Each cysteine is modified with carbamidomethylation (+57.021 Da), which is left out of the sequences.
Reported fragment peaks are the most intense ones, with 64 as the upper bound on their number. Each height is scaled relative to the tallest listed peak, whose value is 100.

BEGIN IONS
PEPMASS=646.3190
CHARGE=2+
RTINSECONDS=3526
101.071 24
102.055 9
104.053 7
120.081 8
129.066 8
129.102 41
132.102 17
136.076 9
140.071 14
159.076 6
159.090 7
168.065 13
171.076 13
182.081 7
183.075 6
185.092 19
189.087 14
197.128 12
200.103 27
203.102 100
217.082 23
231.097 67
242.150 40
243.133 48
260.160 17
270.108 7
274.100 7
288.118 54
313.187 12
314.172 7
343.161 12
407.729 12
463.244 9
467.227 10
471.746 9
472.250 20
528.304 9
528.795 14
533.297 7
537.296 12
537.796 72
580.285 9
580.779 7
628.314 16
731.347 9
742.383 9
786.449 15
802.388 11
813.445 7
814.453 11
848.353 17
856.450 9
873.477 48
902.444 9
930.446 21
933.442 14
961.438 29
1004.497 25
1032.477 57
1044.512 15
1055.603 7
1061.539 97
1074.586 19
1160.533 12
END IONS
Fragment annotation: y(1) +L = 132.10, y(2) +Q = 260.16, y(7) = 786.45, y(8) +S = 873.48, y(10) +GM = 1061.54, b(2) +TE = 231.10, b(3) +G = 288.12, b(8) = 848.35, b(9) +I = 961.44, b(10) +A = 1032.48, b(11) +Q = 1160.53, y(2)-H2O = 242.15, y(2)-NH3 = 243.13, y(3)-H2O = 313.19, y(3)-NH3 = 314.17, y(8)-NH3 = 856.45, y(10)-NH3 = 1044.51, b(3)-H2O = 270.11, a(2) = 203.10, a(9) = 933.44, AQ internal = 200.10, imm(Q) = 101.07, imm(E) = 102.06, imm(M) = 104.05
Proposed sequence: TEGMSGREIAQL (0.99)
PTMs: none
Molecular formula: C52H90N16O20S
Precursor error: -0.3 ppm
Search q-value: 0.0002
Precursor neutral mass: 1290.623 Da
Order not fixed by the main ion series: T1-E2, G6-E8

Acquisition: Sample species: Homo sapiens. Sample conditions: material: prefrontal cortex, sarkosyl-insoluble filament extract; clinical group: FTLD-TDP type C; extract: sarkosyl-insoluble, chymotrypsin digest; fraction: 1. The sample was digested using chymotrypsin. Spectra from Q Exactive Plus, fragmentation method HCD.